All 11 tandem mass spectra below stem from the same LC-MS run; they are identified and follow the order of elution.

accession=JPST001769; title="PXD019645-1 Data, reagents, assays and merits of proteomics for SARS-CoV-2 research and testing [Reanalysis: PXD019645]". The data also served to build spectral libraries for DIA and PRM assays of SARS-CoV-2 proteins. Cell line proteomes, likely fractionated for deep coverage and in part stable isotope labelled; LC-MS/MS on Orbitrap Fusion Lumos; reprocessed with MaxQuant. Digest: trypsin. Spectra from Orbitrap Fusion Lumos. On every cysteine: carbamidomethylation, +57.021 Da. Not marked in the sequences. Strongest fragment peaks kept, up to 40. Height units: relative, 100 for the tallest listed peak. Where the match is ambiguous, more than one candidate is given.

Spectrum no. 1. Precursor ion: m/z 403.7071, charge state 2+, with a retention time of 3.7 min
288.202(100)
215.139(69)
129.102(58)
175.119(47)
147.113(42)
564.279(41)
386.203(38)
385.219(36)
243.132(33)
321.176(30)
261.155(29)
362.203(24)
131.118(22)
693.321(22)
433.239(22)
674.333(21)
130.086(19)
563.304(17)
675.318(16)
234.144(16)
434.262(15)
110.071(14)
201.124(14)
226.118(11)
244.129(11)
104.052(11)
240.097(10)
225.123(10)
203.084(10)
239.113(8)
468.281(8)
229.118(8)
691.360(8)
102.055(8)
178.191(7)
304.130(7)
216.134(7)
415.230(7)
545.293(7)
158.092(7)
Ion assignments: 147.11 -> y1 | 261.16 -> y2 | 362.20 -> y3 | 433.24 -> y4 | 564.28 -> y5 | 693.32 -> y6 | 243.13 -> b2 | 129.10 -> y1-H2O | 130.09 -> y1-NH3 | 244.13 -> y2-NH3 | 415.23 -> y4-H2O | 225.12 -> b2-H2O | 215.14 -> a2 | 304.13 -> int MAT | 102.06 -> immonium E | 104.05 -> immonium M
Peptide matches:
  LEMATNK 0.99
Modifications: none | Calculated mass: 805.4004 Da | Explained intensity: 46% | Stretches of unproven order: none

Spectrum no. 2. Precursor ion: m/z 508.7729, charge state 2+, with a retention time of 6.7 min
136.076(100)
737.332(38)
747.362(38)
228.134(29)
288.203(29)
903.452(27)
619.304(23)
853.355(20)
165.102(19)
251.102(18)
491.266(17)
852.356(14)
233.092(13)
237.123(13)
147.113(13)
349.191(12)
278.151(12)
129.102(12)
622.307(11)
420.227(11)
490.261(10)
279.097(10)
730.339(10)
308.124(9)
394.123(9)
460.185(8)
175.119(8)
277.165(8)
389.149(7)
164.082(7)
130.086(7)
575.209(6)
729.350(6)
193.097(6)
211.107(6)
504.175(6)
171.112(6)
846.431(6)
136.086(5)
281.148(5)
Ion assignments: 175.12 -> y1 | 288.20 -> y2 | 490.26 -> y4 | 619.30 -> y5 | 747.36 -> y6 | 846.43 -> y7 | 903.45 -> y8 | 171.11 -> b2 | 237.12 -> y4-NH3++ | 730.34 -> y6-NH3
Peptide matches:
  LGVQESDLR 0.99
Modifications: none | Calculated mass: 1015.5298 Da | Explained intensity: 28% | Stretches of unproven order: S6-D7

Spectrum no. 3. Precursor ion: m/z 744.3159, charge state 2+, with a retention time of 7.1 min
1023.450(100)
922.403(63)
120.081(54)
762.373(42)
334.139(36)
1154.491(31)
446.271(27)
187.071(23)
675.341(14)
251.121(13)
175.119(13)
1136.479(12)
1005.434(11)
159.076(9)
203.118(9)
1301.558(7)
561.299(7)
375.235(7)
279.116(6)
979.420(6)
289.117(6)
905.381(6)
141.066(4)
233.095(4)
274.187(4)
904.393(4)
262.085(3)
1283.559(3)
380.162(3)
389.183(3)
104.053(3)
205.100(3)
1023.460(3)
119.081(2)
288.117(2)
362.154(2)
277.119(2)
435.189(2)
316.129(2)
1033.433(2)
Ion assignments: 175.12 -> y1 | 274.19 -> y2 | 375.24 -> y3 | 446.27 -> y4 | 561.30 -> y5 | 675.34 -> y6 | 762.37 -> y7 | 922.40 -> y8 | 1023.45 -> y9 | 1154.49 -> y10 | 1301.56 -> y11 | 187.07 -> b2 | 334.14 -> b3 | 904.39 -> y8-H2O | 905.38 -> y8-NH3 | 1005.43 -> y9-H2O | 1136.48 -> y10-H2O | 1283.56 -> y11-H2O | 316.13 -> b3-H2O | 159.08 -> a2 | 205.10 -> int MT-CO | 233.10 -> int MT | 251.12 -> int FM-CO | 262.09 -> int TC | 277.12 -> int EF | 279.12 -> int FM | 288.12 -> int DAT | 362.15 -> int FMT-H2O | 380.16 -> int FMT | 104.05 -> immonium M | 120.08 -> immonium F
Peptide matches:
  GEFMTCSNDATVR 0.99
Modifications: only the fixed ones | Calculated mass: 1486.6181 Da | Explained intensity: 93% | Stretches of unproven order: G1-E2

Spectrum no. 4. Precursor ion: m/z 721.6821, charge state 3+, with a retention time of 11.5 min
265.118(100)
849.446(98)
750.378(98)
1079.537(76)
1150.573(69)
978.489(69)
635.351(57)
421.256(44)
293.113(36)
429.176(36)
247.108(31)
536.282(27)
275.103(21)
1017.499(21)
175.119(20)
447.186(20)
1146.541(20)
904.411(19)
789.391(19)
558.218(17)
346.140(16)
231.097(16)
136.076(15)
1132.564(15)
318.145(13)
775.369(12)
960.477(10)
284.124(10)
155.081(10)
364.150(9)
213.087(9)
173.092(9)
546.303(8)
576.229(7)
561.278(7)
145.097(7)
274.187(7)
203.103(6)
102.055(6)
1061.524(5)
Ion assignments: 175.12 -> y1 | 274.19 -> y2 | 546.30 -> y5 | 775.37 -> y7 | 904.41 -> y8 | 561.28 -> b4 | 789.39 -> b6 | 1017.50 -> b8 | 1146.54 -> b9 | 102.06 -> immonium E
Peptide matches:
  REFQLDLDEIENDNGTVR 0.90
Modifications: none | Calculated mass: 2162.0240 Da | Explained intensity: 13% | Stretches of unproven order: R1-Q4, L5-D6, L7-D8, N12-D13, N14-T16

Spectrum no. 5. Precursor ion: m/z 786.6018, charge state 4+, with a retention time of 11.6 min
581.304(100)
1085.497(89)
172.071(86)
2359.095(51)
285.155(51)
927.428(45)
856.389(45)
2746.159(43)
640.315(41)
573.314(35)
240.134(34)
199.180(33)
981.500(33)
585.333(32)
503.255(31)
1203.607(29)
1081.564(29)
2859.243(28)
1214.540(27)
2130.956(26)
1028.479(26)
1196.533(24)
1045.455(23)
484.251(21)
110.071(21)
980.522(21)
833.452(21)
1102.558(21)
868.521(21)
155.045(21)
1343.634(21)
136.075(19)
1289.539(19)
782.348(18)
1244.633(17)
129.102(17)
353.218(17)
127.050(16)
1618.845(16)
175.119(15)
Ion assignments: 503.26 -> y5 | 640.32 -> y6 | 856.39 -> y8 | 927.43 -> y9 | 1028.48 -> y10 | 1085.50 -> y11 | 1214.54 -> y12 | 2746.16 -> y25 | 2859.24 -> y26 | 172.07 -> b2 | 285.16 -> b3 | 129.10 -> y1-H2O | 1196.53 -> y12-H2O | 155.05 -> b2-NH3 | 782.35 -> precursor-NH3++++ | 110.07 -> immonium H
Peptide matches:
  GNILDMVLREDGEDENEEGTASEHGGQNK 0.90
Modifications: none | Calculated mass: 3142.3745 Da | Explained intensity: 48% | Stretches of unproven order: G1-N2, D5-E17, S22-E23, G25-K29

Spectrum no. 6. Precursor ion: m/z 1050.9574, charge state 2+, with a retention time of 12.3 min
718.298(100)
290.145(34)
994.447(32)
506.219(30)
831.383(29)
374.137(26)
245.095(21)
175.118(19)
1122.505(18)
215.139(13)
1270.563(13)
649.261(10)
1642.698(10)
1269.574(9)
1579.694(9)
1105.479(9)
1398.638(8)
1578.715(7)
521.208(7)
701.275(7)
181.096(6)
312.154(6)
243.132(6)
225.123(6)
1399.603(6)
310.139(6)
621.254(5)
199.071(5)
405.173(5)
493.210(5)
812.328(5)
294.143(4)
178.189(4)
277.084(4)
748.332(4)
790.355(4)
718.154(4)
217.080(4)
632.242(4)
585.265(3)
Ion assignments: 175.12 -> y1 | 290.15 -> y2 | 405.17 -> y3 | 506.22 -> y4 | 718.30 -> y6 | 831.38 -> y7 | 994.45 -> y8 | 1122.51 -> y9 | 1269.57 -> y10 | 1642.70 -> y13 | 243.13 -> b2 | 701.28 -> y6-NH3 | 1105.48 -> y9-NH3 | 225.12 -> b2-H2O | 312.15 -> b3-H2O | 215.14 -> a2 | 199.07 -> int SE-H2O | 217.08 -> int SE | 245.10 -> int PM[Oxidation] | 277.08 -> int M[Oxidation]E | 374.14 -> int EPM[Oxidation] | 521.21 -> int PM[Oxidation]EF | 649.26 -> int PM[Oxidation]EFQ | 812.33 -> int PM[Oxidation]EFQY
Peptide matches:
  ELSEPM[Oxidation]EFQYLPDTDDR 0.99
Modifications: oxidation on M6 | Calculated mass: 2099.8994 Da | Explained intensity: 82% | Stretches of unproven order: E1-L2, S3-E4, P5-E7, P12-D13

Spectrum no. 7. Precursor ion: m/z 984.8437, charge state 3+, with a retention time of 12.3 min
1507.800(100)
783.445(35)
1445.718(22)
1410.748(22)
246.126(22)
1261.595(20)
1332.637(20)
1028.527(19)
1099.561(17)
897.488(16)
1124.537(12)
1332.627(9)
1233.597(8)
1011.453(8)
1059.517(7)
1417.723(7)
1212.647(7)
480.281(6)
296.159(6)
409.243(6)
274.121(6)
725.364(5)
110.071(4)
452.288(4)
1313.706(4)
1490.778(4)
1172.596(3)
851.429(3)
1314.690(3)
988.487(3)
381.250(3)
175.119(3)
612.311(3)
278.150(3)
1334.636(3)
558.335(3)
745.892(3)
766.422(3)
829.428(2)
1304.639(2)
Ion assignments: 175.12 -> y1 | 558.34 -> y5 | 783.45 -> y7 | 897.49 -> y8 | 1028.53 -> y9 | 1099.56 -> y10 | 1212.65 -> y11 | 1313.71 -> y12 | 1410.75 -> y13 | 1507.80 -> y14 | 274.12 -> b2 | 1011.45 -> b8 | 1124.54 -> b9 | 1261.60 -> b10 | 1332.64 -> b11 | 1445.72 -> b12 | 766.42 -> y7-NH3 | 1490.78 -> y14-NH3 | 745.89 -> y14-NH3++ | 246.13 -> a2 | 1233.60 -> a10 | 1304.64 -> a11 | 1417.72 -> a12 | 278.15 -> int PPT-H2O | 296.16 -> int PPT | 409.24 -> int IPPT | 480.28 -> int PPTLA | 110.07 -> immonium H
Peptide matches:
  CITELEQHLHAIPPTLAMNPQAQALR 0.99
Modifications: only the fixed ones | Calculated mass: 2951.5110 Da | Explained intensity: 89% | Stretches of unproven order: C1-I2, T3-H8, P20-Q21, A22-L25

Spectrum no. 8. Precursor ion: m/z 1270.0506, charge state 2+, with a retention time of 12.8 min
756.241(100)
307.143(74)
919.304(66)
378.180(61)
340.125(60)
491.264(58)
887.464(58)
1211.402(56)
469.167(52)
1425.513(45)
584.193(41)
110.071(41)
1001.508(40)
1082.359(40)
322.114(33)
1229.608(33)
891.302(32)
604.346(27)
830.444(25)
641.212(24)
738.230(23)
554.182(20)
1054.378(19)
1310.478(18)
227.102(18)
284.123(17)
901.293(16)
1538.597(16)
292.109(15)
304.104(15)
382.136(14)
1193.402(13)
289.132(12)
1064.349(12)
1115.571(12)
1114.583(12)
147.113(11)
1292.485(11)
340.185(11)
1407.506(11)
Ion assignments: 147.11 -> y1 | 307.14 -> y2 | 378.18 -> y3 | 491.26 -> y4 | 604.35 -> y5 | 830.44 -> y7 | 887.46 -> y8 | 1001.51 -> y9 | 1114.58 -> y10 | 1229.61 -> y11 | 340.13 -> b3 | 469.17 -> b4 | 584.19 -> b5 | 641.21 -> b6 | 756.24 -> b7 | 919.30 -> b8 | 1082.36 -> b9 | 1211.40 -> b10 | 1310.48 -> b11 | 1425.51 -> b12 | 1538.60 -> b13 | 289.13 -> y2-H2O | 322.11 -> b3-H2O | 738.23 -> b7-H2O | 901.29 -> b8-H2O | 1064.35 -> b9-H2O | 1193.40 -> b10-H2O | 1407.51 -> b12-H2O | 1054.38 -> a9 | 227.10 -> int PE | 284.12 -> int GPE | 340.19 -> int PEI | 382.14 -> int HED | 110.07 -> immonium H
Peptide matches:
  DSHEDGDYYEVDINGPEILACK 0.99
Modifications: only the fixed ones | Calculated mass: 2538.0857 Da | Explained intensity: 92% | Stretches of unproven order: D1-H3, P16-E17

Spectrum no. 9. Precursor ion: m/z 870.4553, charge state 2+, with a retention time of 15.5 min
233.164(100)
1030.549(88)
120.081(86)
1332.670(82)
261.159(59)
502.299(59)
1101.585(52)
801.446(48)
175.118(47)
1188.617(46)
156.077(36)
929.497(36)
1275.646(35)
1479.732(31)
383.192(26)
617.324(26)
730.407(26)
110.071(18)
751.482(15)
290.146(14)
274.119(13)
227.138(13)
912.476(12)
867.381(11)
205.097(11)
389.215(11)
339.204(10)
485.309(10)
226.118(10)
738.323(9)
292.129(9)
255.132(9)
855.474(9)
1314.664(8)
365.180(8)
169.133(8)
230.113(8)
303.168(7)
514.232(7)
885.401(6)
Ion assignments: 175.12 -> y1 | 290.15 -> y2 | 389.22 -> y3 | 502.30 -> y4 | 617.32 -> y5 | 730.41 -> y6 | 801.45 -> y7 | 929.50 -> y8 | 1030.55 -> y9 | 1101.59 -> y10 | 1188.62 -> y11 | 1275.65 -> y12 | 1332.67 -> y13 | 1479.73 -> y14 | 261.16 -> b2 | 912.48 -> y8-NH3 | 1314.66 -> y13-H2O | 233.16 -> a2 | 205.10 -> int FG | 230.11 -> int TQ | 274.12 -> int FGS-H2O | 292.13 -> int FGS | 120.08 -> immonium F
Peptide matches:
  FLFGSSATQALDLVDR 0.99
Modifications: none | Calculated mass: 1738.8890 Da | Explained intensity: 81% | Stretches of unproven order: F1-L2

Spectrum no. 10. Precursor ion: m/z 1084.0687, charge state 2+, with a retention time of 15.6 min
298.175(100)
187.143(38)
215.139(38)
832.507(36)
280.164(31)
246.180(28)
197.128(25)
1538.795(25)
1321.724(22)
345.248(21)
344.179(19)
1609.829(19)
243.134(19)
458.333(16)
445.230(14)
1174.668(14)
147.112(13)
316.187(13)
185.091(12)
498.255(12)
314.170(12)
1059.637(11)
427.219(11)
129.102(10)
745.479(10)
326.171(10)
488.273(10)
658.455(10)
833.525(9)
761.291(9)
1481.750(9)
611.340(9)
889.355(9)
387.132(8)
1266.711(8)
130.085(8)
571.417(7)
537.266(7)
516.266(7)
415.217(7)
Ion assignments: 147.11 -> y1 | 246.18 -> y2 | 345.25 -> y3 | 458.33 -> y4 | 571.42 -> y5 | 658.46 -> y6 | 745.48 -> y7 | 832.51 -> y8 | 1059.64 -> y10 | 1174.67 -> y11 | 1321.72 -> y12 | 1481.75 -> y13 | 1538.80 -> y14 | 1609.83 -> y15 | 215.14 -> b2 | 316.19 -> b3 | 129.10 -> y1-H2O | 130.09 -> y1-NH3 | 197.13 -> b2-H2O | 298.18 -> b3-H2O | 611.34 -> b6-H2O | 187.14 -> a2 | 243.13 -> int LE | 314.17 -> int LEA | 326.17 -> int TLE-H2O | 344.18 -> int TLE | 415.22 -> int TLEA | 445.23 -> int TTLE
Peptide matches:
  ITTLEAGCFDNLSSSLLVVK 0.95
Modifications: only the fixed ones | Calculated mass: 2166.1242 Da | Explained intensity: 81% | Stretches of unproven order: I1-T2, L4-E5, N11-L12

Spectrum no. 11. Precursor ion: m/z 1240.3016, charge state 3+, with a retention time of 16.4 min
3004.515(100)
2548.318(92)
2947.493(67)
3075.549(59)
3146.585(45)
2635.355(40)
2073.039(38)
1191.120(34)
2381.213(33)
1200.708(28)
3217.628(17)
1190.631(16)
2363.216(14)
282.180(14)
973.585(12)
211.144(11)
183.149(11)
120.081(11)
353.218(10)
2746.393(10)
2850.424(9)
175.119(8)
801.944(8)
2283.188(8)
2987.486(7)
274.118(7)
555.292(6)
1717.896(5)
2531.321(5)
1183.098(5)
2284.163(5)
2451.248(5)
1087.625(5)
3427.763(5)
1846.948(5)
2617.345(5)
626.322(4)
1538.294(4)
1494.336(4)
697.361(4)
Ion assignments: 175.12 -> y1 | 973.59 -> y9 | 1087.63 -> y10 | 1200.71 -> y11 | 801.94 -> y14++ | 1717.90 -> y15 | 1846.95 -> y16 | 2073.04 -> y18 | 2283.19 -> y20 | 2451.25 -> y22 | 2548.32 -> y23 | 2635.36 -> y24 | 2850.42 -> y26 | 2947.49 -> y27 | 3004.52 -> y28 | 3075.55 -> y29 | 1538.29 -> y29++ | 3146.59 -> y30 | 3217.63 -> y31 | 3427.76 -> y33 | 2363.22 -> y21-NH3 | 2617.35 -> y24-H2O | 2746.39 -> y25-NH3 | 2987.49 -> y28-NH3 | 274.12 -> b3-H2O | 555.29 -> b6-H2O | 626.32 -> b7-H2O | 697.36 -> b8-H2O | 183.15 -> int PL-CO | 211.14 -> int PL | 282.18 -> int PLA | 353.22 -> int PLAA | 120.08 -> immonium F
Peptide matches:
  GSFPLAAAGPSQSPAPPLPEEDRMDLNPSFLGIALR 0.99
Modifications: none | Calculated mass: 3717.8825 Da | Explained intensity: 87% | Stretches of unproven order: G1-F3, P4-L5, S11-Q12, A15-P16, P17-L18, P19-E20, R23-D25, P28-L35